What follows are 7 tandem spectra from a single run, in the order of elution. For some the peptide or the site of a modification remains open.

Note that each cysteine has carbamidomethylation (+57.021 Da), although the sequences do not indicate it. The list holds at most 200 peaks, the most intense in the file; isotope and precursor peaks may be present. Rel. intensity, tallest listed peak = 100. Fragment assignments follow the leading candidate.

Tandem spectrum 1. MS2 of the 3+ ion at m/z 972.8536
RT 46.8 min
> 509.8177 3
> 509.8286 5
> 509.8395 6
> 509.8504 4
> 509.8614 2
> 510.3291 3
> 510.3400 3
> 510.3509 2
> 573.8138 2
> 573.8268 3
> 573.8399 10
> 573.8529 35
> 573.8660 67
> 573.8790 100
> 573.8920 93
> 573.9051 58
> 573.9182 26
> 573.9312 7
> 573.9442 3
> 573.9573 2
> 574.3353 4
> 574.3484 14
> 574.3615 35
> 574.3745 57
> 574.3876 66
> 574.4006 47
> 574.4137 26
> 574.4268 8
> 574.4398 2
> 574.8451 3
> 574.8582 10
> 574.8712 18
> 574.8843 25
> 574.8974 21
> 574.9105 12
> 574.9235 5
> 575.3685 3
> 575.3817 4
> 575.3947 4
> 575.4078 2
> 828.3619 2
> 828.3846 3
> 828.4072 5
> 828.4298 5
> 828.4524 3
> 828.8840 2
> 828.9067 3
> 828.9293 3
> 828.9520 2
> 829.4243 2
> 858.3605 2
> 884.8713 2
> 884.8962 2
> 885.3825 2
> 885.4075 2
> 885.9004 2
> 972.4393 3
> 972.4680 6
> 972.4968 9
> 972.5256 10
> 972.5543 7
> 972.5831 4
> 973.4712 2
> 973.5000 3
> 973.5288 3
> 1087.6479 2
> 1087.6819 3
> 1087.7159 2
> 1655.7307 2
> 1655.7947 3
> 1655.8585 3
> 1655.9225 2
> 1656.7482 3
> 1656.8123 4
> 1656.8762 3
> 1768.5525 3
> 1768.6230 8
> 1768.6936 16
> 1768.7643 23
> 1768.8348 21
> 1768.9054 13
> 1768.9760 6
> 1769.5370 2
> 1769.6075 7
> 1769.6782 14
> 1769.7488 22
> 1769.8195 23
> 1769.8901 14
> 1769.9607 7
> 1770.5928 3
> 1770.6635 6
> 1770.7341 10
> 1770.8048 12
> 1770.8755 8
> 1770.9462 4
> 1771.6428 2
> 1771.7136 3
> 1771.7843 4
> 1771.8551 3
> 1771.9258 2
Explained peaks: y15 = 1655.79; y15(2+) = 828.38; y16 = 1768.83
Rank 1: ALQQLPVAPIDLSYGHKGHGHFTQSGR isolated at M+2
Confidence: uncertain

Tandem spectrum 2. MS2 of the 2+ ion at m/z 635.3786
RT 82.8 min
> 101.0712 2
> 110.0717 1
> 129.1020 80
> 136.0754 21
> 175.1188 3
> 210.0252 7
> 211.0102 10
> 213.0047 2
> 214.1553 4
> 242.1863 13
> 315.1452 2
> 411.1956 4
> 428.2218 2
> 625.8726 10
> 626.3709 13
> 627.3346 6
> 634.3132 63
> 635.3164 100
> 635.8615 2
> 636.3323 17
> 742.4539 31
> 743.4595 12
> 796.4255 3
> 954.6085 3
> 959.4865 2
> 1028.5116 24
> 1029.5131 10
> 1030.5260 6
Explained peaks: y1 = 175.12; y6 = 742.45; y8 = 954.61; b2 = 315.15; a1 = 101.07; precursor-H2O(2+) = 625.87; precursor-H2O(2+)+i = 626.37; y6+i = 743.46
Rank 1: QWLVPVDKKR isolated at M+1
Confidence: probable

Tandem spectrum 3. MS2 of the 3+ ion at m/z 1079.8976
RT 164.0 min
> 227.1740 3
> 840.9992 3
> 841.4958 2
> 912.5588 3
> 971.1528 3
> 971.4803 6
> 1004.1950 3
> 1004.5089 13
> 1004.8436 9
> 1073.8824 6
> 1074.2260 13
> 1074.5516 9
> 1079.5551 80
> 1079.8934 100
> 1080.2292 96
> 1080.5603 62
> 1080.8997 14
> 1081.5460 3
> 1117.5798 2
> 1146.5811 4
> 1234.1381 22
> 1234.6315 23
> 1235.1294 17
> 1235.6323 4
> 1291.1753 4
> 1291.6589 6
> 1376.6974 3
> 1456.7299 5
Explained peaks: y8 = 912.56; y20(2+) = 1081.55; y23(2+) = 1234.14; y24(2+) = 1291.66; y26(2+) = 1376.70; y27(2+) = 1456.73; y27(3+) = 971.48; y28(3+) = 1004.51; b2 = 227.17; precursor-H2O(3+) = 1073.88; precursor-NH3(3+) = 1074.23; precursor(3+) = 1079.89; y28(3+)+i = 1004.84; precursor-NH3(3+)+i = 1074.55; precursor(3+)+i = 1080.23; precursor(3+)+2i = 1080.56; precursor(3+)+3i = 1080.90; y23(2+)+i = 1234.63; y23(2+)+2i = 1235.13; y23(2+)+3i = 1235.63
Rank 1: ILVCGLN[+0.9840]PHAGEGGHLGREEIDIIEPTLAR
Confidence: outside chance

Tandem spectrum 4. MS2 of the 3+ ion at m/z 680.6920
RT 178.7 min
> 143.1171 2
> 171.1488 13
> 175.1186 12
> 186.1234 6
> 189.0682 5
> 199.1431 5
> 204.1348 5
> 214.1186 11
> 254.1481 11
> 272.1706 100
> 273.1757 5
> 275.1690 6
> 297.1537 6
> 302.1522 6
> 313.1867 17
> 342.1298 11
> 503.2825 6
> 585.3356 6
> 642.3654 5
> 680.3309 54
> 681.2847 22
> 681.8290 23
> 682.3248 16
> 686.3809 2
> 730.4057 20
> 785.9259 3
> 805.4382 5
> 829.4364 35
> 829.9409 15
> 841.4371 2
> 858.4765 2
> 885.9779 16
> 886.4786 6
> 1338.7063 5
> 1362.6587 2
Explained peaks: y2 = 204.13; y3 = 275.17; y5 = 503.28; y7 = 730.41; y8 = 858.48; y12 = 1362.66; y2-H2O = 186.12; y8-NH3 = 841.44
Rank 1: VLTLTFPEDYQNLDLAGK isolated at M+3
Confidence: probable

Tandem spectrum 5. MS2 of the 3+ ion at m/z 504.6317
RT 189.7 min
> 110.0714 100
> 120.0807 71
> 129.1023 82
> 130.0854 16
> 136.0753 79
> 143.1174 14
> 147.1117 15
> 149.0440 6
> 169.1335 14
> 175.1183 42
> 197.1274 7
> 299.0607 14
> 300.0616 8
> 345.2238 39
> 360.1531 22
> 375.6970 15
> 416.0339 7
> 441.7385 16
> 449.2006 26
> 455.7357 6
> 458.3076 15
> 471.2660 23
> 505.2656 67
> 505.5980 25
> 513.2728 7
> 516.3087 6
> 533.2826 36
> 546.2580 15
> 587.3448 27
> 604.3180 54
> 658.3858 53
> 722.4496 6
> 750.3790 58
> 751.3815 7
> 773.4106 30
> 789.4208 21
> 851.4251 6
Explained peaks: y1 = 175.12; y4 = 516.31; y5 = 587.34; y6 = 658.39; y7 = 789.42; b8 = 722.45
Rank 1: GKGLGPVLMAALVER isolated at M+1
Confidence: probable

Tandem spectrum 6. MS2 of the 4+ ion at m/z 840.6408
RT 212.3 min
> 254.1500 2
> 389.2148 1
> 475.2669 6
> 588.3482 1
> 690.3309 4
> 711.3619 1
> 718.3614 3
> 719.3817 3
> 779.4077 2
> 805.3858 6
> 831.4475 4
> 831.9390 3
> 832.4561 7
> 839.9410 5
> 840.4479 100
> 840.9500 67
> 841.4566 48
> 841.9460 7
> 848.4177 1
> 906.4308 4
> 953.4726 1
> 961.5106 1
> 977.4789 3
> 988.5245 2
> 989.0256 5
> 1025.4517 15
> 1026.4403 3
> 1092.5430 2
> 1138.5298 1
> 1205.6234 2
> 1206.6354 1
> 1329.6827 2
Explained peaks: y4 = 389.21; y7 = 690.33; y10 = 1025.45; y11 = 1138.53
Rank 1: SASAFGMDYNSLVKVDSATEFLGYDATEGQGK isolated at M+1
Confidence: uncertain

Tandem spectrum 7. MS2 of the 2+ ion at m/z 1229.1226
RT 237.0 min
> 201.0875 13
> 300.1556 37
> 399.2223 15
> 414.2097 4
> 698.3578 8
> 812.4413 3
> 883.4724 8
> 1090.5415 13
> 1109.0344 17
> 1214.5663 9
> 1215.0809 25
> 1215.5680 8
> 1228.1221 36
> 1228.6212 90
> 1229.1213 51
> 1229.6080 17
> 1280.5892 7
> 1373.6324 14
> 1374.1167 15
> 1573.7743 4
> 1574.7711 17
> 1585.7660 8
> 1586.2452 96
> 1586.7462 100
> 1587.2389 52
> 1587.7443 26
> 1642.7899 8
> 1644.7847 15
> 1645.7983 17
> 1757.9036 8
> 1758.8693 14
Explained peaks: y6 = 812.44; y7 = 883.47; y15 = 1573.77; y16 = 1644.78; y17 = 1757.90; b3 = 414.21; b6 = 698.36; y15+i = 1574.77; y16+i = 1645.80
Rank 1: LYHGQVIAGFAGATADAFTLFER isolated at M+2
Confidence: probable

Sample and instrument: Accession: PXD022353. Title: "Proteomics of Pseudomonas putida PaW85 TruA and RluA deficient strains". Biological source: Pseudomonas putida KT2440. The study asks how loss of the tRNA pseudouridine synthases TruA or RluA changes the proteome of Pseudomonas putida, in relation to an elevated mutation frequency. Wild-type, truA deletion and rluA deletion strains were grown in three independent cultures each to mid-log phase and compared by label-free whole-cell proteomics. Recorded for this sample: strain: PaW85 (KT2440 isogenic); material: whole cells; genotype: truA deletion; medium: M9 glucose + casamino acids; time: mid-log phase. Proteolysis: trypsin. The instrument in this experiment was LTQ Orbitrap XL.